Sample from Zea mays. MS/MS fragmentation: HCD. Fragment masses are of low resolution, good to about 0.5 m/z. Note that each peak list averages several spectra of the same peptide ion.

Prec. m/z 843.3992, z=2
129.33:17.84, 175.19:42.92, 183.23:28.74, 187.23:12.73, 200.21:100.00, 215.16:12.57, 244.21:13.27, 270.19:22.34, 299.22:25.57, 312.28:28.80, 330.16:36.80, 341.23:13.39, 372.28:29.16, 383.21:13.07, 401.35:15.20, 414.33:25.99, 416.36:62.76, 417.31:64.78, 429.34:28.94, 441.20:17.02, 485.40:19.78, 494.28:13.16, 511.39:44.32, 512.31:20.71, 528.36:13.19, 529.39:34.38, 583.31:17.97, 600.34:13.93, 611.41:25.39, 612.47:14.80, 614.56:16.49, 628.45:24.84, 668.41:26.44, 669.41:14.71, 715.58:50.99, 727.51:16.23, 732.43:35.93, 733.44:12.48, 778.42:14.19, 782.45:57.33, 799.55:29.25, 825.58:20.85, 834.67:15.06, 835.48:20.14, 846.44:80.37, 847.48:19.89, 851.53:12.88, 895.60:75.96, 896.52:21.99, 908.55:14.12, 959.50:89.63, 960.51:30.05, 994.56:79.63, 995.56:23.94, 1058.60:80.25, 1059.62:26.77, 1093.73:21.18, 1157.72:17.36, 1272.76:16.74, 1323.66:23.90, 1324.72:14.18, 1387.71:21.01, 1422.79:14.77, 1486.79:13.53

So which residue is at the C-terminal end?
Arginine (R).

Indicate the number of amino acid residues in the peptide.
15 amino acid residues.

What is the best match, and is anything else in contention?
AQVDDVVINGSM(+15.99)EHR
Certainty: confident

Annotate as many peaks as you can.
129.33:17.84 [none], 175.19:42.92 [y1], 183.23:28.74 [b2-NH3], 187.23:12.73 [none], 200.21:100.00 [b2], 215.16:12.57 [none], 244.21:13.27 [none], 270.19:22.34 [none], 299.22:25.57 [b3], 312.28:28.80 [y2], 330.16:36.80 [none], 341.23:13.39 [none], 372.28:29.16 [none], 383.21:13.07 [none], 401.35:15.20 [none], 414.33:25.99 [b4], 416.36:62.76 [none], 417.31:64.78 [none], 429.34:28.94 [none], 441.20:17.02 [y3], 485.40:19.78 [none], 494.28:13.16 [none], 511.39:44.32 [b5-H2O], 512.31:20.71 [none], 528.36:13.19 [none], 529.39:34.38 [b5], 583.31:17.97 [none], 600.34:13.93 [a6], 611.41:25.39 [b6-NH3], 612.47:14.80 [none], 614.56:16.49 [none], 628.45:24.84 [b6], 668.41:26.44 [none], 669.41:14.71 [none], 715.58:50.99 [none], 727.51:16.23 [b7], 732.43:35.93 [y6], 733.44:12.48 [y6 iso1], 778.42:14.19 [none], 782.45:57.33 [none], 799.55:29.25 [none], 825.58:20.85 [none], 834.67:15.06 [precursor-H2O++], 835.48:20.14 [none], 846.44:80.37 [y7], 847.48:19.89 [y7 iso1], 851.53:12.88 [none], 895.60:75.96 [none], 896.52:21.99 [none], 908.55:14.12 [none], 959.50:89.63 [y8], 960.51:30.05 [y8 iso1], 994.56:79.63 [b10-NH3], 995.56:23.94 [b10-NH3 iso1], 1058.60:80.25 [y9], 1059.62:26.77 [y9 iso1], 1093.73:21.18 [none], 1157.72:17.36 [y10], 1272.76:16.74 [y11], 1323.66:23.90 [none], 1324.72:14.18 [none], 1387.71:21.01 [y12], 1422.79:14.77 [none], 1486.79:13.53 [y13]